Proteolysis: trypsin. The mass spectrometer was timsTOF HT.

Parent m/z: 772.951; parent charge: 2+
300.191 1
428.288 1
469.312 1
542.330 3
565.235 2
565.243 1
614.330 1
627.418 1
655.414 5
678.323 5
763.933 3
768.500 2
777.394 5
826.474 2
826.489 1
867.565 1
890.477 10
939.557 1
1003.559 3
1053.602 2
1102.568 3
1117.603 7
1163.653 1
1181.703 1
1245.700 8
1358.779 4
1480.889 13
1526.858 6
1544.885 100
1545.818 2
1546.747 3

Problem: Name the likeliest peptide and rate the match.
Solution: SVIKNIIVLDM[Oxidation]AGR (99%)

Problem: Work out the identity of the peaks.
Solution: p = 1544.885, y8 = 890.477, y11 = 1245.700, y10 = 1117.603, y7 = 777.394, y6 = 678.323, b6 = 655.414, y12 = 1358.779, y9 = 1003.559, b5 = 542.330, p-18^2 = 763.933, b7 = 768.500, y8-64 = 826.474, y10-64 = 1053.602, a6 = 627.418, y11-64 = 1181.703, b8 = 867.565, y5 = 565.243, y9-64 = 939.557, b4 = 428.288, internal-IKNI = 469.312, b3 = 300.191, y6-64 = 614.330

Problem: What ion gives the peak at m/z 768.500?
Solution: The peak at m/z 768.500 is assigned to b7, which represents the first 7 residues (SVIKNII), charge 1+.

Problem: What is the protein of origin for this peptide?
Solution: T9SS C-terminal target domain-containing protein (D1632_11970, A0A3M7L6I6), residues 386 to 399.

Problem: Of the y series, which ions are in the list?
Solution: y5, y6, y7, y8, y9, y10, y11 and y12.